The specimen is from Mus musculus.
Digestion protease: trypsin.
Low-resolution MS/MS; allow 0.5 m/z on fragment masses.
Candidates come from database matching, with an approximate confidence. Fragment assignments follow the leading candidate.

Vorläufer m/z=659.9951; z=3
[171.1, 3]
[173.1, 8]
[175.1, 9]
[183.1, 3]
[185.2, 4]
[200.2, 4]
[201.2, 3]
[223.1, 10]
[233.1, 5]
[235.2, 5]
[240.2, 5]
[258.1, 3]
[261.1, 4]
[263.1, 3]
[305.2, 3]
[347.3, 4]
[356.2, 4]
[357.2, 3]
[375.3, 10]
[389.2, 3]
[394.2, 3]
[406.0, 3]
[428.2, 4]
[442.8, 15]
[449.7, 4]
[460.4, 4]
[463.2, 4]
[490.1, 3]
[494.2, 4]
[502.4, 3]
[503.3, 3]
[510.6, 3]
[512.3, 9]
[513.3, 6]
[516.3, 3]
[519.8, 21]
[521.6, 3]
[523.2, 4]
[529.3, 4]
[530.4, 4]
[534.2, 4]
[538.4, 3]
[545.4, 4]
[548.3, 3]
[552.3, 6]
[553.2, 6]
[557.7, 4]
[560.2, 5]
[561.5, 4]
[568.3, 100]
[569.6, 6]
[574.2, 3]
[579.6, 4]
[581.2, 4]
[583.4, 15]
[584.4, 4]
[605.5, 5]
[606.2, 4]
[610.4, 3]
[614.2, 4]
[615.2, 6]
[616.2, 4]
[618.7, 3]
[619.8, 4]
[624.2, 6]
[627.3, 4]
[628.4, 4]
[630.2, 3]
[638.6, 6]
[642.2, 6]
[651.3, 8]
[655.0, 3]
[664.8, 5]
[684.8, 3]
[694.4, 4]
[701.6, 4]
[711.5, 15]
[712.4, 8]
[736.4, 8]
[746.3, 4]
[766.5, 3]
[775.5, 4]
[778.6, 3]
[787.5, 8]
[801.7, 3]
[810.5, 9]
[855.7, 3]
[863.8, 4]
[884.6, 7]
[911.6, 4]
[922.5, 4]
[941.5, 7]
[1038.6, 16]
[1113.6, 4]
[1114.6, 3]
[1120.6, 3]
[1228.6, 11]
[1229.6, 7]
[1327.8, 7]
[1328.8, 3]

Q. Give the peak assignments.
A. y(1)+ at 175.1 | a(2)+ at 233.1 | b(2)+ at 261.1 | y(3)+ at 375.3 | b(3)+ at 389.2 | y(4)+ at 512.3 | b(4)+ at 552.3 | y(5)+ at 583.4 | y(5)+ isotope at 584.4 | b(5)+ at 651.3 | y(6)+ at 711.5 | y(6)+ isotope at 712.4 | y(7)+ at 810.5 | y(8)+ at 911.6 | y(10)+ at 1113.6 | y(10)+ isotope at 1114.6 | y(11)+ at 1228.6 | y(11)+ isotope at 1229.6 | y(12)+ at 1327.8 | y(12)+ isotope at 1328.8

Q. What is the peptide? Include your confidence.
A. MEKYVVDSDTVQAHTVR - almost certain, 99%

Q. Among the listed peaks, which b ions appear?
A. b2, b3, b4 and b5.

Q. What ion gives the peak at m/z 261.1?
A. Identity of m/z 261.1: b(2)+ - the first 2 residues (ME), charge 1+.